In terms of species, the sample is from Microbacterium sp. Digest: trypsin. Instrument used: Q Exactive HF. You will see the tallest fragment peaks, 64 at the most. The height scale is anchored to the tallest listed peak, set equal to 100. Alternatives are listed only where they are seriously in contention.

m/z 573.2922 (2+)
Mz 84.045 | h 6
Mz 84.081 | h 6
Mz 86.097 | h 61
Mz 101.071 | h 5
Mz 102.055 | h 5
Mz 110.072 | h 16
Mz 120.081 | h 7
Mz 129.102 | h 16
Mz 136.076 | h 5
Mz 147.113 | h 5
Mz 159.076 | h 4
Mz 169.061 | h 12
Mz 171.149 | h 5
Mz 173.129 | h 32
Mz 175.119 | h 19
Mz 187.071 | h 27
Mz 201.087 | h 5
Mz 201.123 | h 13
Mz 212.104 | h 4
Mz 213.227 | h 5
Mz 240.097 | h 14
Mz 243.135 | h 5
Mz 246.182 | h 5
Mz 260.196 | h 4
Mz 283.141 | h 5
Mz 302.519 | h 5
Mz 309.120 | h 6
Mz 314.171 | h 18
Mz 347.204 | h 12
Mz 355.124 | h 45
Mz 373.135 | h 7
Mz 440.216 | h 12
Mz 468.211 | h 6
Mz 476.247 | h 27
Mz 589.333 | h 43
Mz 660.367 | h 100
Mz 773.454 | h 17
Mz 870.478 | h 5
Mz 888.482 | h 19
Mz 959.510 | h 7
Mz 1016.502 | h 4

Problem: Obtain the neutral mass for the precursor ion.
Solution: Evaluating 2 × (m/z − 1.00728) gives 1144.570 Da.

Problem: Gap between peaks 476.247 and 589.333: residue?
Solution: Peak-to-peak difference 113.086; matches leucine or isoleucine (L/I), residue mass 113.084.

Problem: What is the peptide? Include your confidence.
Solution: EGADIAIETAR
Reliability: very high
Next best: none found

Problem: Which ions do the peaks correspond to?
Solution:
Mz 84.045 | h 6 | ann immonium E-H2O
Mz 84.081 | h 6 | ann n/a
Mz 86.097 | h 61 | ann immonium L/I
Mz 101.071 | h 5 | ann n/a
Mz 102.055 | h 5 | ann a1
Mz 110.072 | h 16 | ann n/a
Mz 120.081 | h 7 | ann n/a
Mz 129.102 | h 16 | ann n/a
Mz 136.076 | h 5 | ann n/a
Mz 147.113 | h 5 | ann n/a
Mz 159.076 | h 4 | ann a2
Mz 169.061 | h 12 | ann b2-H2O
Mz 171.149 | h 5 | ann n/a
Mz 173.129 | h 32 | ann n/a
Mz 175.119 | h 19 | ann y1
Mz 187.071 | h 27 | ann b2
Mz 201.087 | h 5 | ann n/a
Mz 201.123 | h 13 | ann n/a
Mz 212.104 | h 4 | ann n/a
Mz 213.227 | h 5 | ann n/a
Mz 240.097 | h 14 | ann b3-H2O
Mz 243.135 | h 5 | ann internal IE
Mz 246.182 | h 5 | ann n/a
Mz 260.196 | h 4 | ann n/a
Mz 283.141 | h 5 | ann n/a
Mz 302.519 | h 5 | ann n/a
Mz 309.120 | h 6 | ann n/a
Mz 314.171 | h 18 | ann internal AIE
Mz 347.204 | h 12 | ann y3
Mz 355.124 | h 45 | ann b4-H2O
Mz 373.135 | h 7 | ann b4
Mz 440.216 | h 12 | ann n/a
Mz 468.211 | h 6 | ann b5-H2O
Mz 476.247 | h 27 | ann y4
Mz 589.333 | h 43 | ann y5
Mz 660.367 | h 100 | ann y6
Mz 773.454 | h 17 | ann y7
Mz 870.478 | h 5 | ann y8-H2O
Mz 888.482 | h 19 | ann y8
Mz 959.510 | h 7 | ann y9
Mz 1016.502 | h 4 | ann n/a